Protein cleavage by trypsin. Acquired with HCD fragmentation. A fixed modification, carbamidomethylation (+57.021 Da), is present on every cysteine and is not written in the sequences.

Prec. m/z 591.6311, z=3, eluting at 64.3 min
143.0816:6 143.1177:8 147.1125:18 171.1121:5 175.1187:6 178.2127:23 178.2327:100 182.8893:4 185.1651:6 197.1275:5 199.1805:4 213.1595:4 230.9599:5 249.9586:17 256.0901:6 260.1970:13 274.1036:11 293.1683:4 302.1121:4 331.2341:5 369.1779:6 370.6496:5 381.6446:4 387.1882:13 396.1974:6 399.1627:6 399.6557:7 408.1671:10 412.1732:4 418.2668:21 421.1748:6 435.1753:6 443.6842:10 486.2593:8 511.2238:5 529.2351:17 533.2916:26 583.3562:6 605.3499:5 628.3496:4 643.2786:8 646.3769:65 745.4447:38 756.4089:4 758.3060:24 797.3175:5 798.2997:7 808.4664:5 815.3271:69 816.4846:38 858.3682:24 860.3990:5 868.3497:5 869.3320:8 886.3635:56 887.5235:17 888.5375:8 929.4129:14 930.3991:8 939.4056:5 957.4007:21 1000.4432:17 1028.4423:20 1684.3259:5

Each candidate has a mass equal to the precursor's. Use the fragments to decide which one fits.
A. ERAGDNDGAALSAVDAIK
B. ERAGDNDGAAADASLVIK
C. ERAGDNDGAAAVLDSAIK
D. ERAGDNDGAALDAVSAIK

Pick C, ERAGDNDGAAAVLDSAIK. Match counts for b and y ions: 13 for A, 14 for B, 18 for C and 14 for D.

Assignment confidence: almost certain
Peak assignments: 147.1125 y1, 260.1970 y2, 331.2341 y3, 418.2668 y4, 533.2916 y5, 646.3769 y6, 745.4447 y7, 816.4846 y8, 887.5235 y9, 529.2351 b5, 643.2786 b6, 758.3060 b7, 815.3271 b8, 408.1671 b8²⁺, 886.3635 b9, 443.6842 b9²⁺, 957.4007 b10, 1028.4423 b11, 396.1974 b4-H2O, 511.2238 b5-H2O, 370.6496 b7-H2O²⁺, 797.3175 b8-H2O, 798.2997 b8-NH3, 399.1627 b8-H2O²⁺, 399.6557 b8-NH3²⁺, 868.3497 b9-H2O, 869.3320 b9-NH3, 435.1753 b9-NH3²⁺, 858.3682 a9, 1000.4432 a11, 143.0816 int AA, 143.1177 int AV-CO, 171.1121 int AV, 185.1651 int VL-CO, 213.1595 int VL, 256.0901 int DSA-H2O, 274.1036 int DSA, 387.1882 int LDSA